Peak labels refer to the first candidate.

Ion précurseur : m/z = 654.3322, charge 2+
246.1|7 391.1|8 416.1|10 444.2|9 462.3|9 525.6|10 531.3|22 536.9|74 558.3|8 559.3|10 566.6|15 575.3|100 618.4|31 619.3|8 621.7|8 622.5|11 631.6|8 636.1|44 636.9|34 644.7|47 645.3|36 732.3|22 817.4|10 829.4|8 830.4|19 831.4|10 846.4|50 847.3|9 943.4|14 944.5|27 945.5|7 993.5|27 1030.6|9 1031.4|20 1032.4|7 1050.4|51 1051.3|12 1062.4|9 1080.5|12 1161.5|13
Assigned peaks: 246.1 [y2], 531.3 [y5], 618.4 [y6], 732.3 [y7], 846.4 [y8], 993.5 [y9], 1050.4 [y10], 525.6 [y10 2+], 575.3 [y11 2+], 462.3 [b5], 1062.4 [b11], 1161.5 [b12], 829.4 [y8-NH3], 444.2 [b5-H2O], 558.3 [b6-H2O], 559.3 [b6-NH3], 645.3 [prec-H2O 2+], 619.3 [y6 M+1], 847.3 [y8 M+1], 1051.3 [y10 M+1]
Proposed peptide: ASVGFNNSN(deam)GIVK (good)
Mods: deamidation on N9
Monoisotopic mass: 1306.6517 Da
Error: -1.4 ppm
Intensity explained: 53%
Backbone bonds with an ion: 9 of 12
Order not shown by the fragments: A1-S2, N9-I11

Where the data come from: Peptides were generated by digestion with trypsin. Instrument = LTQ Orbitrap Velos; fragmentation = CID. Expect fragment mass errors of up to 0.5 m/z.